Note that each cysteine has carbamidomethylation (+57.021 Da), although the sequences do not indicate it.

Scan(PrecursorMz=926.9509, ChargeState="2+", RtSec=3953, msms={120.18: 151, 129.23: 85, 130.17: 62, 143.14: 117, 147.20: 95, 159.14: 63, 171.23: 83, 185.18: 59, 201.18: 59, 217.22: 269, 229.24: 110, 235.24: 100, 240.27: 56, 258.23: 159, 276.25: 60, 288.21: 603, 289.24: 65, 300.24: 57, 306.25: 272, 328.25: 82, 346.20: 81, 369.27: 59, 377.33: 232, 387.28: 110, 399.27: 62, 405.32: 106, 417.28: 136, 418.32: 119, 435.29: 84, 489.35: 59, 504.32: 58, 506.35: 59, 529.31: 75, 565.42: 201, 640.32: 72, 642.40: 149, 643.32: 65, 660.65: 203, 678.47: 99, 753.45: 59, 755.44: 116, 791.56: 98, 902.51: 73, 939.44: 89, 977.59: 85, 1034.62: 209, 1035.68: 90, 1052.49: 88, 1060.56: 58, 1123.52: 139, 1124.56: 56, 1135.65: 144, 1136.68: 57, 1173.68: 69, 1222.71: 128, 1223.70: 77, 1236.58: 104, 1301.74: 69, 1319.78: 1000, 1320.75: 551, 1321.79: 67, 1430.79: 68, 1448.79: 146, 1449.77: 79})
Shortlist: not identified
Observed mass: 1851.887 Da

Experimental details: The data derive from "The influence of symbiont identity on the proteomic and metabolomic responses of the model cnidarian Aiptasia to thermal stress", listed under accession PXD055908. The sample under study is from Exaiptasia diaphana. Sample conditions: material: host tissue fraction (symbionts removed). Proteolytic enzyme: trypsin. Recorded with HCD fragmentation (instrument: Orbitrap Fusion Lumos). Fragments were measured at unit resolution, so match them within 0.5 m/z.